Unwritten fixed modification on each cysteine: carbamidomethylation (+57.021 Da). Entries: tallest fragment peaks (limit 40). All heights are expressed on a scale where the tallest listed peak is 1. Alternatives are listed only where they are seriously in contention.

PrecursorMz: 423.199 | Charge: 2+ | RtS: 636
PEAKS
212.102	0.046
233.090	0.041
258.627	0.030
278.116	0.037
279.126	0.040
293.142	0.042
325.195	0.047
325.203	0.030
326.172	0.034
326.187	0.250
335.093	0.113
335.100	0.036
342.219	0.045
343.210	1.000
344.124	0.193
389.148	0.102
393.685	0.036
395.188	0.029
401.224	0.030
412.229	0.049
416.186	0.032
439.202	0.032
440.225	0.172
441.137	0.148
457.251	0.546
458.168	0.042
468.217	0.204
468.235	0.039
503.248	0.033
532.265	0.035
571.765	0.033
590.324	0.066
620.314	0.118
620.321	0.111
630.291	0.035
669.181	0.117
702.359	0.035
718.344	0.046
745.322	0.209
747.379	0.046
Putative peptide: [Gln->pyro-Glu]-QNYNPAR
Certainty: 95%
Calculated mass: 844.3828 Da; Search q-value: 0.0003; Order not fixed by the main ion series: Q1-N2, P5-R7
Interpreted peaks:
mz,ion
212.102,int NP
278.116,int NY
326.187,y3-NH3
343.210,y3
389.148,b3
440.225,y4-NH3
457.251,y4
620.314,y5

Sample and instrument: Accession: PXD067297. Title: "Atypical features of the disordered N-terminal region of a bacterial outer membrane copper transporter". Organism of origin: Caulobacter vibrioides NA1000. Proteolysis: trypsin. Instrument of acquisition: timsTOF Pro.